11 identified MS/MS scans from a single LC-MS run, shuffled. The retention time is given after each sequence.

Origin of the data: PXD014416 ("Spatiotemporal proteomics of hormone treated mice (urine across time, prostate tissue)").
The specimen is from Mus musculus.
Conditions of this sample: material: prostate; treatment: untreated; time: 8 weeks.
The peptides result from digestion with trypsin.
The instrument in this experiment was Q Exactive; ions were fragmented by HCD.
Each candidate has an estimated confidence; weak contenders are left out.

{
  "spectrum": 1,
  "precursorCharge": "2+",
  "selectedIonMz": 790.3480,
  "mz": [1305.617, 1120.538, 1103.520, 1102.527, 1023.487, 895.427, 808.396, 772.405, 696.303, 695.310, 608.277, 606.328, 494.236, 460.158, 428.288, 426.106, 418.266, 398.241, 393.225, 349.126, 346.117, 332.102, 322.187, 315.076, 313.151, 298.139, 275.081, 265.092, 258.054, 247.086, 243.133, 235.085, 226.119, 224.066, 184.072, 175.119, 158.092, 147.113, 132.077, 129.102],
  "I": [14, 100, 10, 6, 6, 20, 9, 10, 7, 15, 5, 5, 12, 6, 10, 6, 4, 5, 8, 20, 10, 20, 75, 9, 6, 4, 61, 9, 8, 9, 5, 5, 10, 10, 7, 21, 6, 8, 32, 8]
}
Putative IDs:
#1 NC(+57.02)GQPQSLSNGDFR 99%
Fragment assignments: 158.092 y1-NH3, 175.119 y1, 226.119 int QP, 247.086 a2, 258.054 b2-NH3, 275.081 b2, 313.151 int PQS, 315.076 b3-NH3, 322.187 y2, 332.102 b3, 346.117 int C(+57.02)GQ, 460.158 b4, 494.236 y4, 608.277 y5, 695.310 y6, 808.396 y7, 895.427 y8, 1023.487 y9, 1102.527 y10-H2O, 1103.520 y10-NH3, 1120.538 y10, 1305.617 y12
Eluted at 35.0 min

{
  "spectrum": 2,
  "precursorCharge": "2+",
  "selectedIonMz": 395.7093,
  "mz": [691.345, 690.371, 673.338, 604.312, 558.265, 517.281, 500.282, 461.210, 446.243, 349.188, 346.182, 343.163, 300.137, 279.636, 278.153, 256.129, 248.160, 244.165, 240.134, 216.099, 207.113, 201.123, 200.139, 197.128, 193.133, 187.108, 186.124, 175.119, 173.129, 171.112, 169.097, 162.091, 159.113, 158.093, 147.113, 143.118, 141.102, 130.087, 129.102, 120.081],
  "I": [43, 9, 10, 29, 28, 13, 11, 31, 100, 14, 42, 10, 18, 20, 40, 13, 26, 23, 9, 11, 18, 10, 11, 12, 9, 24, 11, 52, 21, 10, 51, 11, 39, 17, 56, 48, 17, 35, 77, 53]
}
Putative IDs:
#1 VSSAPAMK 99%
Fragment assignments: 129.102 y1-H2O, 130.087 y1-NH3, 147.113 y1, 159.113 a2, 169.097 b2-H2O, 187.108 b2, 240.134 int APA, 256.129 b3-H2O, 278.153 y2, 300.137 int PAM, 343.163 int SSAP, 349.188 y3, 446.243 y4, 517.281 y5, 604.312 y6, 673.338 y7-H2O, 691.345 y7
Eluted at 13.8 min

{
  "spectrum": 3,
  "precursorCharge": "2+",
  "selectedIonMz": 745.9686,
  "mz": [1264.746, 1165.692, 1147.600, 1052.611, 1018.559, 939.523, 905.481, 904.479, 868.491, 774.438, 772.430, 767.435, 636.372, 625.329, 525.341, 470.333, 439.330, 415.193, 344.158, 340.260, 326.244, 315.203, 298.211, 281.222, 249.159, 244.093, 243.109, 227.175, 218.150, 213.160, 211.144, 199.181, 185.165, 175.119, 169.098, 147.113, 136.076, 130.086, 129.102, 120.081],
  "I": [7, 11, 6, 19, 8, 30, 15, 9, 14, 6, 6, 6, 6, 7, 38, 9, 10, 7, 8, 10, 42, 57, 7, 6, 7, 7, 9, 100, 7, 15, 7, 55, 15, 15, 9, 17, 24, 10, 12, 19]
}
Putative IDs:
#1 LLVILATNQPLPAK 99%
Fragment assignments: 129.102 y1-H2O, 130.086 y1-NH3, 147.113 y1, 169.098 int PA, 185.165 int LV-CO, 199.181 a2, 211.144 int PL, 213.160 int LV, 218.150 y2, 227.175 b2, 243.109 int NQ, 298.211 int ILA, 315.203 y3, 326.244 b3, 344.158 int TNQ, 415.193 int ATNQ, 439.330 b4, 525.341 y5, 636.372 y6-NH3, 767.435 y7, 868.491 y8, 939.523 y9, 1052.611 y10, 1165.692 y11
Eluted at 72.1 min

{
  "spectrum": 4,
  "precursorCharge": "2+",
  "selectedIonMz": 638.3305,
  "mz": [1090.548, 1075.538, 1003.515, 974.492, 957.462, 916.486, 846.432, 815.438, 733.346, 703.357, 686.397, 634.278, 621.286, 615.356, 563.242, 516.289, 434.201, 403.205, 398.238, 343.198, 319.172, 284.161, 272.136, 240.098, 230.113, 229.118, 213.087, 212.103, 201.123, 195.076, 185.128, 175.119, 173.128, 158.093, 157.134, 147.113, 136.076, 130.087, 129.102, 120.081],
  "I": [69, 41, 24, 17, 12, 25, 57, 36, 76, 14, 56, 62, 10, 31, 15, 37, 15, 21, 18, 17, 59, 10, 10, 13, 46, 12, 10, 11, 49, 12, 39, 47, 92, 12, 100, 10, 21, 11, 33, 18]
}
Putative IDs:
#1 TVTQLVAEDGSR 99%
Fragment assignments: 158.093 y1-NH3, 173.128 a2, 175.119 y1, 201.123 b2, 212.103 int TQ-H2O, 230.113 int TQ, 284.161 b3-H2O, 319.172 y3, 343.198 int TQL, 434.201 y4, 563.242 y5, 634.278 y6, 733.346 y7, 846.432 y8, 957.462 y9-NH3, 974.492 y9, 1075.538 y10
Eluted at 36.3 min

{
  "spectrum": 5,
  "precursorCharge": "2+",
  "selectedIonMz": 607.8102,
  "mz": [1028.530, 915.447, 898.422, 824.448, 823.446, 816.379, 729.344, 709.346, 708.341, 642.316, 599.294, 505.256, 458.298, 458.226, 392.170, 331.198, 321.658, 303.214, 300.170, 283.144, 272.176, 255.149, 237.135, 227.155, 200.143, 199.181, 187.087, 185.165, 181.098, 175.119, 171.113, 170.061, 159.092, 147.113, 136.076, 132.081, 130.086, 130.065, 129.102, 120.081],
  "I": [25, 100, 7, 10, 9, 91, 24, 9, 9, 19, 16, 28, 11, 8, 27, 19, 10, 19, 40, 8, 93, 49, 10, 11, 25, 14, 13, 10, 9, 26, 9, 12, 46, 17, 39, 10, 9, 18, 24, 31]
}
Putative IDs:
#1 WLVSSHLGC(+57.02)R 99%
Fragment assignments: 159.092 W immonium, 171.113 int LG, 175.119 y1, 272.176 a2, 300.170 b2, 321.658 y5++, 392.170 y3, 458.226 y8++, 505.256 y4, 599.294 parent-NH3++, 642.316 y5, 729.344 y6, 816.379 y7, 823.446 b7, 824.448 b7 isotope, 898.422 y8-NH3, 915.447 y8, 1028.530 y9
Eluted at 115.9 min

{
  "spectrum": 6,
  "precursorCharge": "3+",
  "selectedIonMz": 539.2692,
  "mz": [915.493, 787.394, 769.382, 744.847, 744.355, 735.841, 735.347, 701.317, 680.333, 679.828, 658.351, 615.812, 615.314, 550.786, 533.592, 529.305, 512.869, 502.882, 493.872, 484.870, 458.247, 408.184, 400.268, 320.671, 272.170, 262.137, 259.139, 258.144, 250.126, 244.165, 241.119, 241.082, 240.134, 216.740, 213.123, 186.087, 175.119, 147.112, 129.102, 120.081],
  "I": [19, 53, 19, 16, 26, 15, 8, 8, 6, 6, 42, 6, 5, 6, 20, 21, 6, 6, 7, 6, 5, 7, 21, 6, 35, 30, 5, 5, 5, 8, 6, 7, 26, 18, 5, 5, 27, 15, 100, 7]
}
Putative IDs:
#1 KEEEGQKEEEKPR 99%
Fragment assignments: 175.119 y1, 186.087 int GQ, 240.134 b2-H2O, 241.119 b2-NH3, 258.144 b2, 272.170 y2, 320.671 y5-H2O++, 400.268 y3, 458.247 y7++, 529.305 y4, 533.592 parent-NH3+++, 550.786 y9++, 615.314 y10++, 615.812 y10++ isotope, 658.351 y5, 679.828 y11++, 680.333 y11++ isotope, 701.317 b6, 735.347 y12-H2O++, 735.841 y12-NH3++, 744.355 y12++, 769.382 y6-H2O, 787.394 y6, 915.493 y7
Eluted at 7.9 min

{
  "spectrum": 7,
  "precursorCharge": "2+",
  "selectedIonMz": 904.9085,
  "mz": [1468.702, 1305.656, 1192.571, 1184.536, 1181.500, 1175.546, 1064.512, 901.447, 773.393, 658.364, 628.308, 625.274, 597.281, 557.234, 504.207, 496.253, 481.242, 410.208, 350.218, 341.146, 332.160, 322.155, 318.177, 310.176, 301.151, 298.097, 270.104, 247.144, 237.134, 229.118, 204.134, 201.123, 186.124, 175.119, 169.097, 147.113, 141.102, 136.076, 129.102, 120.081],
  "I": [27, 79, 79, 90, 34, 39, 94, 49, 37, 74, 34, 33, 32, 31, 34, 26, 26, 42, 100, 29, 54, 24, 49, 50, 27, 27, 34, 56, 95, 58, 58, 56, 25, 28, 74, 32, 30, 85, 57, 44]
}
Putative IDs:
#1 EVVC(+57.02)HPSAWDFYNGK 99%
Fragment assignments: 120.081 F immonium, 129.102 y1-H2O, 136.076 Y immonium, 147.113 y1, 186.124 y2-H2O, 201.123 a2, 204.134 y2, 229.118 b2, 301.151 y3-NH3, 310.176 b3-H2O, 318.177 y3, 481.242 y4, 557.234 int PSAWD, 597.281 a5, 625.274 b5, 628.308 y5, 1181.500 b10, 1184.536 y10
Eluted at 59.6 min

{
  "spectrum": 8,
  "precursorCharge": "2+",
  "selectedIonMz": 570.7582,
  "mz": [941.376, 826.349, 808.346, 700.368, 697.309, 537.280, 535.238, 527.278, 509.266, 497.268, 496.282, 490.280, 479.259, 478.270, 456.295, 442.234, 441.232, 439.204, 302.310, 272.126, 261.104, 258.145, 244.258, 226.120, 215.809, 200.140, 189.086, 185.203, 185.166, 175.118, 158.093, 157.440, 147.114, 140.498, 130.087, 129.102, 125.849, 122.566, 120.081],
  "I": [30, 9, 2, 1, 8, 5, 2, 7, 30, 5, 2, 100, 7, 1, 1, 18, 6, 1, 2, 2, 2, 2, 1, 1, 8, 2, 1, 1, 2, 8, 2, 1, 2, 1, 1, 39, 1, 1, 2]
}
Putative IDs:
#1 AKDEC(+57.02)AQYR 99%
Fragment assignments: 158.093 y1-NH3, 175.118 y1, 200.140 b2, 535.238 y8++, 537.280 y4, 697.309 y5, 808.346 y6-H2O, 826.349 y6, 941.376 y7
Eluted at 10.7 min

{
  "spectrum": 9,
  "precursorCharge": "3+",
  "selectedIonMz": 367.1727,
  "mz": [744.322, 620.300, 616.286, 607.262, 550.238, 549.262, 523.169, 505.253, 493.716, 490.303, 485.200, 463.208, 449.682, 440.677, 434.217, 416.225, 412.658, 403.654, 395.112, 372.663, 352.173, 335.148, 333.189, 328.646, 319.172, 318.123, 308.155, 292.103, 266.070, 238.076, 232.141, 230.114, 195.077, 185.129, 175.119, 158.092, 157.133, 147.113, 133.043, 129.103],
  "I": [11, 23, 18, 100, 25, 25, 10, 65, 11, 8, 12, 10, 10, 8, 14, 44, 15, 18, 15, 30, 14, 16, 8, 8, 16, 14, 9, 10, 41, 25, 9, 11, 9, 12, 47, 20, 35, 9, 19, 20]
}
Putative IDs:
#1 LAGNHGSC(+57.02)AGR 99%
Fragment assignments: 133.043 C(cam) immonium, 157.133 a2, 158.092 y1-NH3, 175.119 y1, 185.129 b2, 232.141 y2, 372.663 y7++, 449.682 y9-NH3++, 463.208 y4, 485.200 y10-NH3++, 493.716 y10++, 550.238 y5, 607.262 y6, 744.322 y7
Eluted at 8.1 min

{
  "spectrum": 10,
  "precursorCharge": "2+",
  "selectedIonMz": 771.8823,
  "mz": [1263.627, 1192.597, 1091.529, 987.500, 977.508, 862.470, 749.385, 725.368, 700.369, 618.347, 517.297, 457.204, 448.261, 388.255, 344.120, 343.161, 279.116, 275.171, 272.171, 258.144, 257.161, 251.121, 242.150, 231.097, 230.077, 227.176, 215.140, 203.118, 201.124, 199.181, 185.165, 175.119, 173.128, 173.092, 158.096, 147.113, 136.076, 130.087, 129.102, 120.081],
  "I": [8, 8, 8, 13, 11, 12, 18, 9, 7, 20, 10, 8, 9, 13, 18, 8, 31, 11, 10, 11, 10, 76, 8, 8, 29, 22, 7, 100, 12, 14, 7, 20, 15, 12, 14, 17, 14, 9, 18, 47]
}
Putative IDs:
#1 NDNLVYVYNLGMK 99%
Fragment assignments: 129.102 y1-H2O, 130.087 y1-NH3, 136.076 Y immonium, 147.113 y1, 230.077 b2, 344.120 b3, 448.261 y4, 457.204 b4, 725.368 y6, 987.500 y8
Likely interfering peptide: FMATNDLMTELQK (2+), giving 275.171 y2, 279.116 b2, 388.255 y3, 517.297 y4, 618.347 y5, 749.385 y6, 862.470 y7, 1263.627 y11
Eluted at 73.4 min

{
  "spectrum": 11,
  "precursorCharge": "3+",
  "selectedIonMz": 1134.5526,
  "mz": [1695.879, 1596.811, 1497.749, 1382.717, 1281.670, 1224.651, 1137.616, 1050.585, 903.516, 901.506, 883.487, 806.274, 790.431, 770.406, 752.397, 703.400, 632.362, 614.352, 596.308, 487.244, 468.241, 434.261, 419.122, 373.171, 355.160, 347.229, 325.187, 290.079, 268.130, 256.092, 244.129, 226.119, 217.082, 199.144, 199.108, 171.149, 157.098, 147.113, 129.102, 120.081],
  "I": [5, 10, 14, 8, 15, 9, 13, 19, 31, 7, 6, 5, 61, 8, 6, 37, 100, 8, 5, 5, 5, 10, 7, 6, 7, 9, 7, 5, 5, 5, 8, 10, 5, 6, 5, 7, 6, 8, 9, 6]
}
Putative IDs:
#1 GVSVGSSTLLC(+57.02)EEGC(+57.02)AVVVDTGSSFISAPTSSLK 99%
Fragment assignments: 120.081 F immonium, 129.102 a2, 147.113 y1, 157.098 b2, 171.149 int VV-CO, 199.108 int PT, 199.144 int VV, 217.082 int DT, 226.119 b3-H2O, 244.129 b3, 290.079 int C(+57.02)E, 325.187 b4-H2O, 347.229 y3, 373.171 int VDTG, 419.122 int C(+57.02)EE, 434.261 y4, 614.352 y6-H2O, 632.362 y6, 703.400 y7, 770.406 b9-H2O, 790.431 y8, 883.487 b10-H2O, 901.506 b10, 903.516 y9, 1050.585 y10, 1137.616 y11, 1224.651 y12, 1281.670 y13, 1382.717 y14, 1497.749 y15, 1596.811 y16, 1695.879 y17
Eluted at 95.9 min